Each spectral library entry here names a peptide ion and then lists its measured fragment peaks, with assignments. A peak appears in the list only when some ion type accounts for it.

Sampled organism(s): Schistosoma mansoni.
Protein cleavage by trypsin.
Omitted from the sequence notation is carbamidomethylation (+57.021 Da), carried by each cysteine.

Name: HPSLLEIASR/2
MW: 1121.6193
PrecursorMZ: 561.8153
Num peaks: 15
84.045 14 imm(E-H2O)
86.097 100 imm(L/I)
102.055 9 imm(E)
110.071 63 imm(H)
175.119 29 y1
235.119 32 b2
298.176 3 internal PSL
315.176 7 y3-H2O
446.271 5 y4
575.317 5 y5
688.400 5 y6
801.481 7 y7
870.502 7 y8-H2O
888.516 12 y8
985.563 15 y9
Certainty: 99%

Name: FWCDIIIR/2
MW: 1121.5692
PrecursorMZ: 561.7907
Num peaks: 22
86.097 100 imm(L/I)
120.081 93 imm(F)
133.043 7 imm(C(cam))
159.092 71 imm(W)
175.118 32 y1
199.180 7 internal II-CO
201.123 8 internal DI-CO
227.175 6 internal II
229.117 5 internal DI
271.175 8 y2-NH3
276.064 9 internal CD
288.202 9 y2
306.160 27 a2
334.154 8 b2
389.148 20 internal CDI
401.286 9 y3
502.233 4 internal CDII
514.371 28 y4
629.397 21 y5
772.399 4 y6-NH3
789.428 66 y6
975.504 6 y7
Certainty: 99%